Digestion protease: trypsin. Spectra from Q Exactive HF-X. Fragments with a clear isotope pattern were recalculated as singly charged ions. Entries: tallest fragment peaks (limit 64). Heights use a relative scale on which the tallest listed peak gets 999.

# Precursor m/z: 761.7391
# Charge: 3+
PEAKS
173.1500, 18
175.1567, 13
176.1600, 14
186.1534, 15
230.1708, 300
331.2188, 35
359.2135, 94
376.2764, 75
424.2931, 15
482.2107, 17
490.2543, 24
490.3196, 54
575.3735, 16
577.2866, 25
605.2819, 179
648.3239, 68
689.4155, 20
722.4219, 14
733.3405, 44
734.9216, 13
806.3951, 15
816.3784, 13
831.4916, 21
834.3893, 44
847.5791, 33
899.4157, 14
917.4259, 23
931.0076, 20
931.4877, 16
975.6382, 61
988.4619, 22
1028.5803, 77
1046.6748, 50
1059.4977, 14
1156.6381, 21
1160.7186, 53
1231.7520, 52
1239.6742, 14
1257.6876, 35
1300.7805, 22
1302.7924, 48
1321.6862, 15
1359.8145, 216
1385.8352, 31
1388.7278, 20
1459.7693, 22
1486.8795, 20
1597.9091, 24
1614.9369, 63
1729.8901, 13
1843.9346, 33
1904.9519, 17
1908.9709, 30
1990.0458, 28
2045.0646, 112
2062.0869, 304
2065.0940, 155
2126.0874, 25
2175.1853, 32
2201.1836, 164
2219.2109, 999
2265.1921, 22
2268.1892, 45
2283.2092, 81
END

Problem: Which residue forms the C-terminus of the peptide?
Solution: K, that is, lysine.

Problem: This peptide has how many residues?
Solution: Residues: 14.

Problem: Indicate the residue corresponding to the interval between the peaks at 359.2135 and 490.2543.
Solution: The gap is 131.0408, which matches methionine (M), residue mass 131.0405.

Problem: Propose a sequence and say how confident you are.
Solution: {"(+229.16)-EMDQTM(+15.99)AANAQK(+229.16)NK(+229.16)": 0.99}

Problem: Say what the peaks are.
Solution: y1 at 376.2764, y2 at 490.3196, y3 at 847.5791, y3²⁺ at 424.2931, y4 at 975.6382, y5 at 1046.6748, y6 at 1160.7186, y7 at 1231.7520, y8 at 1302.7924, b1 at 359.2135, b2 at 490.2543, b3 at 605.2819, b4 at 733.3405, b5 at 834.3893, y9-CH4SO at 1385.8352, y10-CH4SO at 1486.8795, y11-CH4SO at 1614.9369, b5-H2O at 816.3784, b6-CH4SO at 917.4259, b7-CH4SO at 988.4619, b8-CH4SO at 1059.4977, b12-CH4SO at 1729.8901, b13-CH4SO at 1843.9346, a1 at 331.2188, a3 at 577.2866, a5 at 806.3951, prec at 2283.2092, intact tag at 230.1708

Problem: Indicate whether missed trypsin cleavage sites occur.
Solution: Uncut after K12; total 1.

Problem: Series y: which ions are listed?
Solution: y1, y2, y3, y4, y5, y6, y7 and y8.

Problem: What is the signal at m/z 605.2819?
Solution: The ion at m/z 605.2819 is b3, corresponding to the first 3 residues (EMD), charge 1+.